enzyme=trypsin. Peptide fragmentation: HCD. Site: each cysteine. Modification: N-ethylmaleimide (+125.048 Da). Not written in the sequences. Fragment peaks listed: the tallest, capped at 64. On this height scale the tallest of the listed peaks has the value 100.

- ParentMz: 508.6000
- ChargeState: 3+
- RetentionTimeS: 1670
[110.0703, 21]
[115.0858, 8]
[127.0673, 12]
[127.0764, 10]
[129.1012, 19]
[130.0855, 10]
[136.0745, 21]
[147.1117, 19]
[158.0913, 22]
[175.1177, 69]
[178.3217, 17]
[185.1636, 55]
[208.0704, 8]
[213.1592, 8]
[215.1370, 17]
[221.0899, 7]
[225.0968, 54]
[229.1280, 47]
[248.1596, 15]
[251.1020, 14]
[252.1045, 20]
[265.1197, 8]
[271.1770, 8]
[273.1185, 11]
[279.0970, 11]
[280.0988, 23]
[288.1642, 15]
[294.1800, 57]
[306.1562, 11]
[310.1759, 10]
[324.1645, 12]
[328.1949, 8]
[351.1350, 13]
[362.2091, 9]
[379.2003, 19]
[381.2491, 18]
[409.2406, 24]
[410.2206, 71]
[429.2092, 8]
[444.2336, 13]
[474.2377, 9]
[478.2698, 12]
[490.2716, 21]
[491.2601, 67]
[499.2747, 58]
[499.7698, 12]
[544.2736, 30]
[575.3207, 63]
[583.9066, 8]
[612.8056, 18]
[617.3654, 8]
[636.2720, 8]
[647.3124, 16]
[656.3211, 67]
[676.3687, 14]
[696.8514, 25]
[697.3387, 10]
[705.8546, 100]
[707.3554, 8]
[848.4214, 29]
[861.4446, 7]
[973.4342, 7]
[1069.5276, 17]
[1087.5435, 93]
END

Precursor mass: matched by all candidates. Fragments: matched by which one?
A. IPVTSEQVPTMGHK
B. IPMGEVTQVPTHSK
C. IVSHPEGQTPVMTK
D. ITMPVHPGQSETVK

It's C: IVSHPEGQTPVMTK.

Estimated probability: 0.99
Identified fragments: immonium H 110.0703; y1-H2O 129.1012; y1-NH3 130.0855; y1 147.1117; a2 185.1636; b2 213.1592; int(SH) 225.0968; y2 248.1596; y5(2+) 288.1642; int(VSH-H2O) 306.1562; int(VSH) 324.1645; y3 379.2003; y4 478.2698; y10(2+) 544.2736; y5 575.3207; y11(2+) 612.8056; y12-H2O(2+) 647.3124; y12(2+) 656.3211; y6 676.3687; y13-H2O(2+) 696.8514; y13-NH3(2+) 697.3387; y13(2+) 705.8546; b8 848.4214; y8 861.4446; y10-H2O 1069.5276; y10 1087.5435